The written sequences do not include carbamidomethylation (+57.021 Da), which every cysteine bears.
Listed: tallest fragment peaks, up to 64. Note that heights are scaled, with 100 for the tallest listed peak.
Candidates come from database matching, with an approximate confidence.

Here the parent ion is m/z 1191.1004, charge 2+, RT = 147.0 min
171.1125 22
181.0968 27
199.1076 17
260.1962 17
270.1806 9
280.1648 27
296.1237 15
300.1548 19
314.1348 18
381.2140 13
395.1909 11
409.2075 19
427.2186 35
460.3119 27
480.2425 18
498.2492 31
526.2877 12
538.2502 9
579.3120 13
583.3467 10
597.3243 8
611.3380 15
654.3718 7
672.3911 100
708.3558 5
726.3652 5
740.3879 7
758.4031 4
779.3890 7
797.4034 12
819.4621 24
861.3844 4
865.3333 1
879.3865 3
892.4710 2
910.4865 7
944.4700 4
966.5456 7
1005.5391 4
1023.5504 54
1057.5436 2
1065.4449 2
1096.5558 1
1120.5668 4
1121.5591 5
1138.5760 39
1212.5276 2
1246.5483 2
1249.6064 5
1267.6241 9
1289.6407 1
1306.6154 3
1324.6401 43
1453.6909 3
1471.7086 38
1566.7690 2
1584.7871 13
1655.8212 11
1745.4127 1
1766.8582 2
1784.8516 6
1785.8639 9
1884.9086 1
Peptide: GLEPTVEALFGEN[Deamidated]GFFPDTVLK, probability 0.99
Calculated mass: 2380.1838 Da
Explained intensity: 77%
Bond coverage: 14 of 21
Precursor neutral mass: 2380.186 Da
Ions assigned: b2 171.11, internal PT-H2O 181.10, internal PT 199.11, y2 260.20, internal PDT-H2O 296.12, b3 300.15, internal PDT 314.13, internal EPTV 427.22, y4 460.31, b5-H2O 480.24, internal PDTVL 526.29, b6-H2O 579.31, b6 597.32, internal PTVEAL 611.34, y6 672.39, b7-H2O 708.36, b7 726.37, b8-H2O 779.39, b8 797.40, y7 819.46, b9-H2O 892.47, b9 910.49, y9-H2O 1005.54, y9 1023.55, b11-H2O 1096.56, y10-H2O 1120.57, y10-NH3 1121.56, y10 1138.58, y11-H2O 1249.61, y11 1267.62, y12 1324.64, y13-H2O 1453.69, y13 1471.71, y14-H2O 1566.77, y14 1584.79, y15 1655.82, y16-H2O 1766.86

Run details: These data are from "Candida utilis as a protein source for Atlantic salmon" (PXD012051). Material from Salmo salar was analysed. Plasma diluted to 40 µg protein, in-solution trypsin digestion, ZipTip C18 cleanup; nanoLC on 50 cm Acclaim PepMap C18 coupled to Q Exactive, DDA top-10 HCD, label-free MS1 quantification with MaxQuant. The sample: material: blood plasma. The peptides come from proteins digested with trypsin. Instrument | Q Exactive.